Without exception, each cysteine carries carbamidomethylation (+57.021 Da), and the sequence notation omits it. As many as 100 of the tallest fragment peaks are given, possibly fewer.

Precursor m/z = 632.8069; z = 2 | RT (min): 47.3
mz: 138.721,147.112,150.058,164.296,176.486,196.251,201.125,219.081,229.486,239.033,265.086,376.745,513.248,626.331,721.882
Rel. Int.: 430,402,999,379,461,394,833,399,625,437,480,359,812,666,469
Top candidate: DIFHLINFDM
Certainty: fairly confident, 90%
Theoretical neutral mass: 1263.5958 Da
Matched intensity: 47%
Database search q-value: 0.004
Neutral mass: 1263.599 Da
Order not fixed by the main ion series: D1-H4, I6-F8
Explained peaks:
150.06  y1
201.13  a2
265.09  y2
513.25  b4
626.33  b5

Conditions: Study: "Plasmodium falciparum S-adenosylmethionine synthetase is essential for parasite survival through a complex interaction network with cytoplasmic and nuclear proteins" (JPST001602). Recorded for this sample: organism: Plasmodium falciparum; strain: NF54; extract: streptavidin pull-down of biotinylated proteins; method: nanoLC-MS/MS Orbitrap Exploris 480 DDA positive mode. Digestion protease: trypsin. Fragmented using HCD.